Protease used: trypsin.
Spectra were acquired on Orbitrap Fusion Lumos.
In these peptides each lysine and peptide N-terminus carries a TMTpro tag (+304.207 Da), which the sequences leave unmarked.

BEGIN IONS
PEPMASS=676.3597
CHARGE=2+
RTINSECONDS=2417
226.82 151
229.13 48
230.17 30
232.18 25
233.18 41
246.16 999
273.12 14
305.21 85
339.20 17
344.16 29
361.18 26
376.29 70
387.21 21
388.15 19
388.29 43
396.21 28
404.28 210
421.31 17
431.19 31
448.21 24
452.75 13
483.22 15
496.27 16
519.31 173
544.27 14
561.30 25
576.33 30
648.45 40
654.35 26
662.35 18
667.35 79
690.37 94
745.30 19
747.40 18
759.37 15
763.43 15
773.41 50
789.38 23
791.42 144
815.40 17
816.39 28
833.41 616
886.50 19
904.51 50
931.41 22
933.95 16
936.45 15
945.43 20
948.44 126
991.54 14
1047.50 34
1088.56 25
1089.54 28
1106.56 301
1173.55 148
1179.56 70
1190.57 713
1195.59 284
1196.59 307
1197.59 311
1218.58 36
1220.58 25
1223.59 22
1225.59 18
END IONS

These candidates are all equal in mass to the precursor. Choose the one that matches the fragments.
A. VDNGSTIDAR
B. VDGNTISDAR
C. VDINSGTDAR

B, namely VDGNTISDAR. How many b and y ions does each candidate match? 10 for A, 15 for B and 8 for C.

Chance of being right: 99%
Ion assignments:
- 246.16: y2
- 361.18: y3
- 448.21: y4
- 561.30: y5
- 662.35: y6
- 833.41: y8
- 948.44: y9
- 404.28: b1
- 519.31: b2
- 576.33: b3
- 690.37: b4
- 791.42: b5
- 904.51: b6
- 991.54: b7
- 1106.56: b8
- 229.13: y2-NH3
- 344.16: y3-NH3
- 431.19: y4-NH3
- 544.27: y5-NH3
- 759.37: y7-NH3
- 815.40: y8-H2O
- 816.39: y8-NH3
- 931.41: y9-NH3
- 773.41: b5-H2O
- 886.50: b6-H2O
- 1088.56: b8-H2O
- 1089.54: b8-NH3
- 376.29: a1
- 763.43: a5
- 667.35: p-H2O²⁺
- 273.12: int. GNT
- 388.15: int. DGNT
- 305.21: whole tag